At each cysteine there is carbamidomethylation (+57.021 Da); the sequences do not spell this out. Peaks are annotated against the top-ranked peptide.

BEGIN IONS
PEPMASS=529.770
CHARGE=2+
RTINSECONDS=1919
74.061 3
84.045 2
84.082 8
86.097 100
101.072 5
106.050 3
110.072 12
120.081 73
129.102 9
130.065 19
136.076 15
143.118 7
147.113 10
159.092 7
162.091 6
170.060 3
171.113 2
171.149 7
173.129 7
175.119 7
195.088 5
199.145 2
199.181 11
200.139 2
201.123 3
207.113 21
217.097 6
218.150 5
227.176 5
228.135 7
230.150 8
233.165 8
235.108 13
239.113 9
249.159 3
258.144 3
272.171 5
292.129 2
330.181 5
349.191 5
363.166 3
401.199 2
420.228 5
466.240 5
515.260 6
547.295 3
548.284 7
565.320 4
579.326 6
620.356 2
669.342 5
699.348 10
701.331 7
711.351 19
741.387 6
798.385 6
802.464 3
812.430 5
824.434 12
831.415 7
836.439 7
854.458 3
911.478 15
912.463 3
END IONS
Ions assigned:
147.113,y1
218.150,y2
349.191,y3
420.228,y4
548.284,y5
711.351,y6
824.434,y7
235.108,b2
129.102,y1-H2O
200.139,y2-H2O
201.123,y2-NH3
217.097,b2-H2O
330.181,b3-H2O
207.113,a2
292.129,int(YQ)
363.166,int(YQA)
84.045,imm(Q-NH3)
84.082,imm(K-NH3)
86.097,imm(L/I)
101.072,imm(Q)
120.081,imm(F)
136.076,imm(Y)
Top hit: FSLYQAMAK [near certain]
Modifications: none
Chemical formula: C49H75N11O13S
Source protein: Serpin H1 (SERPINH1, P50454)
Residues: 52-60
Measured neutral mass: 1057.525 Da

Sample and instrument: The sample material stems from Homo sapiens. Conditions of this sample: run type: fraction series; strain: Hep3B; material: cells; health: hepatocellular carcinoma; method: Q Exactive, data-dependent LC-MS/MS; fraction: fraction 13. Fragmentation method: HCD.